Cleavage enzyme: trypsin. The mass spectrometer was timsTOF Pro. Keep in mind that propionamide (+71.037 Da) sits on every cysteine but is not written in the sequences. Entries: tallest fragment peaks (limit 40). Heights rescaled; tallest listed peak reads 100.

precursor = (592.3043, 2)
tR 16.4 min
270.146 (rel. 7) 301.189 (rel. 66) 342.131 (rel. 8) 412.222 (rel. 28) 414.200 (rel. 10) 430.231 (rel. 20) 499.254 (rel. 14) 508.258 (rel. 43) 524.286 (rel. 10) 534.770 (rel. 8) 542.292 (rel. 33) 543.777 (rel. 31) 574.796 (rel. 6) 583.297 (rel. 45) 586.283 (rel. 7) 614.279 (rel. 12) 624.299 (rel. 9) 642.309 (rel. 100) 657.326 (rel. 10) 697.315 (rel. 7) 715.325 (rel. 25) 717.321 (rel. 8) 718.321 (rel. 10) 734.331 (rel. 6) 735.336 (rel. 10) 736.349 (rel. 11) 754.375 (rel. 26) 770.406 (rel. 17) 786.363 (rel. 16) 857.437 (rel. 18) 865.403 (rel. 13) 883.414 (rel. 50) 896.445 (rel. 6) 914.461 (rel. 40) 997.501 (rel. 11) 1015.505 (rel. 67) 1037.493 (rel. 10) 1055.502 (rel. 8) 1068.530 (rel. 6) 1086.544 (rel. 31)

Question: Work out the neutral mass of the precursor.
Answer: Evaluating 2 × (m/z − 1.00728) gives 1182.594 Da.

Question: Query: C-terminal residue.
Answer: That is lysine (K).

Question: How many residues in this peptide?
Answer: 12 residues in total.

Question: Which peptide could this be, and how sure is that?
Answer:
1. PATGSKPDEPGK (0.99)

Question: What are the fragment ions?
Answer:
270.146  b3
301.189  y3
342.131  int. PDE
412.222  y4-H2O
414.200  b5
430.231  y4
499.254  y10-H2O^2
508.258  y10^2
524.286  b6-H2O
534.770  y11-H2O^2
542.292  b6
543.777  y11^2
583.297  prec-H2O^2
624.299  y6-H2O
642.309  y6
754.375  b8
770.406  y7
857.437  y8
865.403  b9-H2O
883.414  b9
896.445  y9-H2O
914.461  y9
997.501  y10-H2O
1015.505  y10
1037.493  b11
1068.530  y11-H2O
1086.544  y11

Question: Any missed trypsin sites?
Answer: None were missed.

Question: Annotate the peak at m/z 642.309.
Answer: Ion y6 is the peak at m/z 642.309: the last 6 residues (PDEPGK), charge 1+.